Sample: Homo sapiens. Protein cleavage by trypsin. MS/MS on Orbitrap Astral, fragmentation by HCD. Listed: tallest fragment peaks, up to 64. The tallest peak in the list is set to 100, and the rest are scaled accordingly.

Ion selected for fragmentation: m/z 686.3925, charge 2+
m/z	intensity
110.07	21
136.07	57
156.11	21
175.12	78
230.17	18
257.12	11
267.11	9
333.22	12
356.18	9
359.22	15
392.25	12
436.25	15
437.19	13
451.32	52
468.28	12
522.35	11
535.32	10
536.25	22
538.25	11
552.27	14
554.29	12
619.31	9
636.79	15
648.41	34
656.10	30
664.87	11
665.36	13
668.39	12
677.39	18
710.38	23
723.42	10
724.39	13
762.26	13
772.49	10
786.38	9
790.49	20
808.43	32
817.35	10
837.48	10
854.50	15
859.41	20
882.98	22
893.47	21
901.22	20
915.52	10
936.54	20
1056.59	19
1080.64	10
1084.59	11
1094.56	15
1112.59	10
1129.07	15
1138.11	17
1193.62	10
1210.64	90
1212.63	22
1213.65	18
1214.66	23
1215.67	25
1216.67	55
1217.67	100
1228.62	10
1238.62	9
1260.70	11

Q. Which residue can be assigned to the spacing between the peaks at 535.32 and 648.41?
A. The peaks are 113.09 apart, matching leucine or isoleucine (L/I) with residue mass 113.08.

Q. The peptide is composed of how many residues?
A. Number of residues: 8.

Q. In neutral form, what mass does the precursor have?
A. In daltons, 1370.770, from (m/z − 1.00728) × 2.

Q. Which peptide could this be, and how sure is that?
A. [TMTpro]-MVLC[Carbamidomethyl]YLIR (99%)

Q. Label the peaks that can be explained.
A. 175.12 y1, 136.07 imm(Y), 648.41 b3, 808.43 b4, 536.25 VLC[Carbamidomethyl]Y internal, 936.54 y7, 1056.59 a6, 677.39 p-H2O^2, 436.25 b1, 437.19 LC[Carbamidomethyl]Y internal, 724.39 y5, 1084.59 b6, 535.32 b2, 837.48 y6